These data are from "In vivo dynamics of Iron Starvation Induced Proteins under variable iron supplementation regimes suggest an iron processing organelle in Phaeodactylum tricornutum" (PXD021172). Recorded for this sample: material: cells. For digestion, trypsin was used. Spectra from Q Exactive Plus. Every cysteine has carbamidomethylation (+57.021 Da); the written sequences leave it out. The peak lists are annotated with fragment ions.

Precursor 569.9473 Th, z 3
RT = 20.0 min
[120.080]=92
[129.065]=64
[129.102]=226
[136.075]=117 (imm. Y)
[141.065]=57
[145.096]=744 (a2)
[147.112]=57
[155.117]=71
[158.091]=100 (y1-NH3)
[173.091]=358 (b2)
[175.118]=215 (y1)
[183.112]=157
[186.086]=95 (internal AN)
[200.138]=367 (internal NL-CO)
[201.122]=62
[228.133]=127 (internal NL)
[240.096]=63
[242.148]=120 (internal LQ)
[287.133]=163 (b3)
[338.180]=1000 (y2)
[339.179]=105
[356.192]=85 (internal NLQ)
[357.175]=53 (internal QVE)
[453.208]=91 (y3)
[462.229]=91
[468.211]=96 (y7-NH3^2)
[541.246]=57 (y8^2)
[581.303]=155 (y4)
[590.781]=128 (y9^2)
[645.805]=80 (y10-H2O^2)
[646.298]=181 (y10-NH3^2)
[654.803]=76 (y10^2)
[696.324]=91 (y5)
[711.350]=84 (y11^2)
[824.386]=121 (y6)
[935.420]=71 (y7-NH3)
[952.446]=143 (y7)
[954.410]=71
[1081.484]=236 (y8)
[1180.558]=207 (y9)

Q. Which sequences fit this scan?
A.
1. TANLQVEQQDKDYR | confident, 99%

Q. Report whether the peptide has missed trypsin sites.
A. Missed after K11; count 1.

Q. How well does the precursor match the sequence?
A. Calculation gives m/z 569.9481, hence an error of -1.3 ppm.

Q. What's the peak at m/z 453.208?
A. Assignment for m/z 453.208: y3, i.e. the last 3 residues (DYR), charge 1+.

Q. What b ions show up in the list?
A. b2 and b3.